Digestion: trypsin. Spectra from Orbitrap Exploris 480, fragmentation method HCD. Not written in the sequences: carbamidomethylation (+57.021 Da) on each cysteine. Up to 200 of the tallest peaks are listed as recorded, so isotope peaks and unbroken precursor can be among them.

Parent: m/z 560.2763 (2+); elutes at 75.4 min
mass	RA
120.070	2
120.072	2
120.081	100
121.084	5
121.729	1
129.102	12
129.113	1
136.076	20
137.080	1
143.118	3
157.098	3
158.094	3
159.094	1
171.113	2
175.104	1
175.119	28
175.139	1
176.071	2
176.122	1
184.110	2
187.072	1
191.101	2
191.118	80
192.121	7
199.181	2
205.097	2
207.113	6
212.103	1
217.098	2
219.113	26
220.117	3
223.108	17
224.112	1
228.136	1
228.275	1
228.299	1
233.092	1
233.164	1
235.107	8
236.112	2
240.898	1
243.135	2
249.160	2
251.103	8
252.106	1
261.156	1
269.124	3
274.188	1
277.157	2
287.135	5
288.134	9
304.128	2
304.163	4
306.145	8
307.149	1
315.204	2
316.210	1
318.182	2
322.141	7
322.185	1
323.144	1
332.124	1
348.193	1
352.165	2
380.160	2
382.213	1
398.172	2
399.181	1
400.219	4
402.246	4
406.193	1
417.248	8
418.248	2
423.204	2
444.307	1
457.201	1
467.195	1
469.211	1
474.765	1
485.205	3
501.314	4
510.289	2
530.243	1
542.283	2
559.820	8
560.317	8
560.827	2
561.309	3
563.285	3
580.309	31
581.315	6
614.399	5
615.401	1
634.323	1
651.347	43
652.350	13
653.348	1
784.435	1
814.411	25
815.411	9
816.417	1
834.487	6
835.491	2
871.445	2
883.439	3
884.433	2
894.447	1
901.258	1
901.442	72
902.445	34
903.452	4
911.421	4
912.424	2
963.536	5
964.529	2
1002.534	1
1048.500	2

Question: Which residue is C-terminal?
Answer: R (arginine).

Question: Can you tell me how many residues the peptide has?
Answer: 9 residues in total.

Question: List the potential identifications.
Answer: AFSYAYLER, probability 0.99

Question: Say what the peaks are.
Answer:
| m/z | ion |
|---|---|
| 120.081 | Imm-F |
| 121.084 | Imm-F M+1 |
| 129.113 | Imm-R |
| 136.076 | Imm-Y |
| 137.080 | Imm-Y M+1 |
| 158.094 | y1-NH3 |
| 175.119 | y1 |
| 176.122 | y1 M+1 |
| 191.118 | a2 |
| 192.121 | a2 M+1 |
| 207.113 | int. FS-CO |
| 217.098 | int. FS-H2O |
| 219.113 | b2 |
| 220.117 | b2 M+1 |
| 223.108 | int. SY-CO |
| 224.112 | int. SY-CO M+1 |
| 233.092 | int. SY-H2O |
| 235.107 | int. FS |
| 236.112 | int. FS M+1 |
| 243.135 | int. LE |
| 249.160 | int. YL-CO |
| 251.103 | int. SY |
| 252.106 | int. SY M+1 |
| 277.157 | int. YL |
| 287.135 | y2-NH3 |
| 288.134 | b3-H2O |
| 304.128 | int. SYA-H2O |
| 304.163 | y2 |
| 306.145 | b3 |
| 307.149 | b3 M+1 |
| 322.141 | int. SYA |
| 323.144 | int. SYA M+1 |
| 348.193 | int. AYL |
| 380.160 | int. FSY-H2O |
| 398.172 | int. FSY |
| 400.219 | y3-NH3 |
| 417.248 | y3 |
| 418.248 | y3 M+1 |
| 469.211 | b4 |
| 485.205 | int. SYAY |
| 563.285 | y4-NH3 |
| 580.309 | y4 |
| 581.315 | y4 M+1 |
| 634.323 | y5-NH3 |
| 651.347 | y5 |
| 652.350 | y5 M+1 |
| 653.348 | y5 M+2 |
| 814.411 | y6 |
| 815.411 | y6 M+1 |
| 816.417 | y6 M+2 |
| 883.439 | y7-H2O |
| 901.442 | y7 |
| 902.445 | y7 M+1 |
| 903.452 | y7 M+2 |

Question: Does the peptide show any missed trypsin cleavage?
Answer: No, none.

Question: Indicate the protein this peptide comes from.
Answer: Ubiquitin thioesterase (A0A8R1WIY5), residues 90 to 98.

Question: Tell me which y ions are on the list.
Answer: y1, y2, y3, y4, y5, y6 and y7.

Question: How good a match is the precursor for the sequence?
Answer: The theoretical value, m/z 560.2771, yields a relative error of -1.4 ppm.